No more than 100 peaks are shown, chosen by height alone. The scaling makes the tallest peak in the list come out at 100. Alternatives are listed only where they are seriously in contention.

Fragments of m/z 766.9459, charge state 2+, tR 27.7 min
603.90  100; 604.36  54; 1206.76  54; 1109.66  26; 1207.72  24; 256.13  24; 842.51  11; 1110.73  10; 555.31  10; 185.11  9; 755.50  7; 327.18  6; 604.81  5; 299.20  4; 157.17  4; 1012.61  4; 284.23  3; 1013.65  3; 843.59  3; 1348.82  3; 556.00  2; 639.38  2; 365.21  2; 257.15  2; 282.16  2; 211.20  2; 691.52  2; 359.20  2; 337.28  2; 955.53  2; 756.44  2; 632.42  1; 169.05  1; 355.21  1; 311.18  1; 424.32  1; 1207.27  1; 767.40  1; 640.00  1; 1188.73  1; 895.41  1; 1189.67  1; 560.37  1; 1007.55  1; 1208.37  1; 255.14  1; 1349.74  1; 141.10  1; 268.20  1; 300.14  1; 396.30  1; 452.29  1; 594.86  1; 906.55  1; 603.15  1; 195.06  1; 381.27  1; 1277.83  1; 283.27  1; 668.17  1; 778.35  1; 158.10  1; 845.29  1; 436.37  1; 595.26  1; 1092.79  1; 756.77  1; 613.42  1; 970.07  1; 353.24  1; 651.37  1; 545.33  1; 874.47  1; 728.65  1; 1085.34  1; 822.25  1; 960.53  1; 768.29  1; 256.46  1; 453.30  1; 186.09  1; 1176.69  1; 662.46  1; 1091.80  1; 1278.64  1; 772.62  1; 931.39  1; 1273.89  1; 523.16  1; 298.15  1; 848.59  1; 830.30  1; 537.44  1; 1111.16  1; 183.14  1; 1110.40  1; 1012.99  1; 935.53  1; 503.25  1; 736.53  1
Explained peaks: {"755.50": "y7", "842.51": "y8 +S", "1012.61": "y10 +GI", "1109.66": "y11 +P", "555.31": "y11^2", "1206.76": "y12 +P", "603.90": "y12^2", "639.38": "y13^2 +A", "1348.82": "y14 +A", "185.11": "b2 +AI", "256.13": "b3 +A", "327.18": "b4 +A", "299.20": "a4", "756.44": "y7 13C", "843.59": "y8 13C", "1349.74": "y14 13C"}
Best candidate: AIAAPPGISPISVSPR (0.99)
Calculated monoisotopic mass: 1531.8722 Da | Error: +3.3 ppm | Explained intensity: 61% | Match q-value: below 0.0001 | Source protein: Serine--pyruvate transaminase (Nmar_1731, A9A2V0) | Taxon: Nitrosopumilus maritimus | Order not fixed by the main ion series: A1-I2, G7-I8, P10-R16

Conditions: organism=Nitrosopumilus maritimus SCM1. The sample: strain: SCM1; material: whole cells; medium: trace metal clean medium with 1 mM ammonia. Proteolytic enzyme: trypsin. The spectra were recorded on Orbitrap Fusion. Fragment masses are of low resolution, good to about 0.5 m/z.